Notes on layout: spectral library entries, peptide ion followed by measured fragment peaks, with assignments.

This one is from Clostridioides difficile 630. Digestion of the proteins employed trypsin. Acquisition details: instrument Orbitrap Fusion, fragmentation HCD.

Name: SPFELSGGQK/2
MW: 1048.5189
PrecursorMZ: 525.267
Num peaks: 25
147.113 160 y1
157.097 507 a2
173.428 577
173.447 999
185.093 292 b2
195.448 60
201.125 76 int LS
217.134 184 int PF-CO
245.128 118 int PF
249.123 106 int FE-CO
275.172 67 y2
277.118 121 int FE
284.671 68
332.196 93 y3
374.174 98 int PFE
389.214 173 y4
444.243 74
476.246 390 y5
481.748 184 y9++
487.135 78
589.334 406 y6
700.367 139 y7-H2O
718.376 451 y7
743.811 75
865.442 688 y8
Est. probability: 0.99

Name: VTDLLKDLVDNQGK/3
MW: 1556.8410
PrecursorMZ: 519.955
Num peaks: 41
147.112 48 y1
149.044 79
158.848 41
167.055 179
173.128 300 a2
173.425 116
173.443 999
199.179 62
201.123 368 b2
204.134 177 y2
217.081 86 int TD
229.117 137 int DL
239.095 56
242.186 74 int LK
299.062 710
315.165 87 y3-NH3
328.188 55 int DLV
330.165 257 int TDL
332.193 103 y3
342.201 59 int DLL
344.976 179
357.216 63 int LKD
359.028 83
360.025 50
415.038 130
446.234 116 y4
508.770 115 y9++
544.232 100 y5-NH3
561.262 419 y5
565.312 59 y10++
585.327 79
636.759 55
660.332 232 y6
679.371 181 y12++
686.368 89
729.894 200 y13++
773.415 140 y7
785.447 87 b7
888.445 384 y8
1016.525 264 y9
1129.613 85 y10
Est. probability: 0.99

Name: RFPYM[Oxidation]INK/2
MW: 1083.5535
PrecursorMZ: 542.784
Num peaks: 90
147.113 310 y1
153.137 24
157.108 61
169.134 38
173.429 227
173.448 236
184.108 38
187.121 28
197.128 35
198.124 38
201.119 54
207.113 68
208.109 47
209.092 152
217.135 43
225.197 39
226.118 404
227.102 48
228.135 44
233.131 28
233.164 29
243.145 58 y2-H2O
244.129 268 y2-NH3
259.155 63
261.128 23
261.156 551 y2
268.653 97
272.171 53
276.181 150 a2
282.650 47 b4++
287.151 44 b2-NH3
304.177 222 b2
324.169 74
344.166 34
356.166 205 b5++
357.214 37 y3-NH3
358.222 37
366.712 162
374.241 107 y3
387.735 30
401.227 51 b3
408.160 34 int PYM[Oxidation]
415.223 45
437.731 84
493.268 46
493.766 50
497.276 30
502.271 221
509.685 33
510.785 705 parent-CH4SO++
521.267 38
534.273 77 parent-NH3++
536.298 327 a4
547.261 49 b4-NH3
564.293 999 b4
581.324 40
589.292 34
619.337 247
630.307 45
647.332 652 b5-CH4SO
681.323 32
700.369 41
706.400 55
711.329 567 b5
715.397 47
717.390 41 y6-CH4SO
724.341 31
732.420 483
743.393 45
760.412 285 b6-CH4SO
777.447 104
778.430 61
781.390 50 y6
796.417 423 a6
803.454 33
824.413 135 b6
834.390 42
846.458 75
852.391 56
857.436 40
858.418 43
874.453 353 b7-CH4SO
875.448 392
891.482 44
892.464 103
893.454 47
902.974 32
910.459 49 a7
938.458 109 b7
939.444 118
Est. probability: 0.99